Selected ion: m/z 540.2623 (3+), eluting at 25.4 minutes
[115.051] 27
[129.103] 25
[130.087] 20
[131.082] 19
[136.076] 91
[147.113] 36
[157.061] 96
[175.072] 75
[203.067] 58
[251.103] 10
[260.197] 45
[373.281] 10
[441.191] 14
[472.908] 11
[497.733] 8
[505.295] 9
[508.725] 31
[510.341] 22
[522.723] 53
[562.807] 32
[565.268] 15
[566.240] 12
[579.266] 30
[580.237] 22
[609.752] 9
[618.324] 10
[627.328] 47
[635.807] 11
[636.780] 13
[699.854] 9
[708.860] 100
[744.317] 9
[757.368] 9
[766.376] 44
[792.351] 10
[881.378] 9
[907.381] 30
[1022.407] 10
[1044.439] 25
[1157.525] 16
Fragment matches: 708.860 (y11²⁺) | 136.076 (imm. Y) | 175.072 (a2) | 203.067 (b2) | 627.328 (y10²⁺) | 260.197 (y2) | 766.376 (y12²⁺) | 147.113 (y1) | 562.807 (y9²⁺) | 129.103 (y1-H2O) | 510.341 (y4) | 130.087 (y1-NH3) | 472.908 (y11³⁺) | 373.281 (y3) | 618.324 (y10-H2O²⁺) | 699.854 (y11-H2O²⁺) | 505.295 (y8²⁺) | 757.368 (y12-H2O²⁺)
Best hit: SDYEDRIDDHIIK
ID confidence: very high, 99%
Theoretical neutral mass: 1617.7635 Da | Explained intensity: 58% | Bond coverage: 9 of 12 | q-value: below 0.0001 | Protein's organism: Photorhabdus laumondii

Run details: Sample species: Photorhabdus laumondii. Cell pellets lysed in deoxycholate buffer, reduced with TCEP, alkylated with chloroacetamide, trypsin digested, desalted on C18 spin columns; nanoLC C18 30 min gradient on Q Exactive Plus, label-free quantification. Enzyme: trypsin.